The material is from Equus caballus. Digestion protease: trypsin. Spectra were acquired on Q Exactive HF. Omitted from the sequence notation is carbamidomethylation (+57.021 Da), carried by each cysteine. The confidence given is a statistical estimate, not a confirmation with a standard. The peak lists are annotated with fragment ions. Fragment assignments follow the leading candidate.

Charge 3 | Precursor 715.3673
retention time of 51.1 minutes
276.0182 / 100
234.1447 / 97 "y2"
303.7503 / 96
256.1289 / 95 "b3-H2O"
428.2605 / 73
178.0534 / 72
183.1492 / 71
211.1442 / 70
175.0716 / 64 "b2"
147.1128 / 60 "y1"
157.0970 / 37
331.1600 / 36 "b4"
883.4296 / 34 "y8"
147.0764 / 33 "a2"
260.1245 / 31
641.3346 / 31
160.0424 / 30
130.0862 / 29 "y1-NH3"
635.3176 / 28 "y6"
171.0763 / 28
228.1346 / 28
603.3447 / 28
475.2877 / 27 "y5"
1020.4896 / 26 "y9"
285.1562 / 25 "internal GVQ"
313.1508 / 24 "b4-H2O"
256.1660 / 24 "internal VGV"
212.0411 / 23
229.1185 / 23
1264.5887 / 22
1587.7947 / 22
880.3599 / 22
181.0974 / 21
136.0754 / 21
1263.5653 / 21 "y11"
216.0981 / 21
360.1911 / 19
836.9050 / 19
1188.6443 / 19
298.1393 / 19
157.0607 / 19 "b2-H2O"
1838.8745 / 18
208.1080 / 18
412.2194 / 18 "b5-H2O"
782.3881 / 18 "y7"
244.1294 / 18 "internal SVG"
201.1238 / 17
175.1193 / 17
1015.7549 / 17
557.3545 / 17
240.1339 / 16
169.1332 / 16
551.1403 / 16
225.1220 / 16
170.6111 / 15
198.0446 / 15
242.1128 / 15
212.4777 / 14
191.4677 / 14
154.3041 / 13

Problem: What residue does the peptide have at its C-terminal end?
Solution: K, that is, lysine.

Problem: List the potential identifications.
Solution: SSVGVQPILNEHTFCAGLSK - 0.99